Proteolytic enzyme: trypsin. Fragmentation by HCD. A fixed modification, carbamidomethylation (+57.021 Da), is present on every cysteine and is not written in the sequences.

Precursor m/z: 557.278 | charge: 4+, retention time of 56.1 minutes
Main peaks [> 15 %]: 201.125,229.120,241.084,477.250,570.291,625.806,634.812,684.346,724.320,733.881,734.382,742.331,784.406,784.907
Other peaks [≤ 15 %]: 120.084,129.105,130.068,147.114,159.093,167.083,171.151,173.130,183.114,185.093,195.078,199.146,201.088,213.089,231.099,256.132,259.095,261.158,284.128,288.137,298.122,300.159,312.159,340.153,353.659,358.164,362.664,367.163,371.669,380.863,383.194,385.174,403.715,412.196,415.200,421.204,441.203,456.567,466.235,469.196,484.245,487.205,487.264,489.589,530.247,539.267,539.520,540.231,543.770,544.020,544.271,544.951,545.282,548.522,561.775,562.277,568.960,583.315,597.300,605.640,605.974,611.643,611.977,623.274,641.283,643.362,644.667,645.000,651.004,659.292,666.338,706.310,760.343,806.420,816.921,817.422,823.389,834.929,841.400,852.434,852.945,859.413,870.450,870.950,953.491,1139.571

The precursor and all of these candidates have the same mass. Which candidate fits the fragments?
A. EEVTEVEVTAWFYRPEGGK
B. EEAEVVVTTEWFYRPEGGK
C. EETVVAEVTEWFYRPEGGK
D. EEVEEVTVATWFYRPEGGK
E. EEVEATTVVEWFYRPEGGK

Select E (EEVEATTVVEWFYRPEGGK). Count of matched b and y ions: 11 for A, 12 for B, 11 for C, 13 for D and 23 for E.

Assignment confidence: firm
Peak labels: y11++ at 684.346, y10++ at 634.812, y9++ at 570.291, y12++ isotope at 734.382, y12++ at 733.881, EV internal at 229.120, y8++ at 477.250, y13++ isotope at 784.907, y13++ at 784.406, TV internal at 201.125, b7-H2O at 742.331, b2-H2O at 241.084, y10-H2O++ at 625.806, b3-H2O at 340.153, imm. W at 159.093, y7++ at 403.715, TV-CO internal at 173.130, y7 at 806.420, b4-H2O at 469.196, y8 at 953.491, b6-H2O at 641.283, y3 at 261.158, VV-CO internal at 171.151, b8-H2O at 841.400, y11+++ at 456.567, b7 at 760.343, b5-H2O at 540.231, VEA internal at 300.159, b2 at 259.095, y9 at 1139.571, VV internal at 199.146, y6 at 643.362, y9-NH3++ isotope at 562.277, a2 at 231.099, b3 at 358.164, b6 at 659.292, imm. F at 120.084, y9-NH3++ at 561.775, PEG internal at 284.128, b8 at 859.413, TV-H2O internal at 183.114, EA internal at 201.088, y15++ isotope at 870.950, y1-H2O at 129.105, y14++ at 834.929, VEW internal at 415.200, b4 at 487.205, y1 at 147.114, y15++ at 870.450, y12+++ at 489.589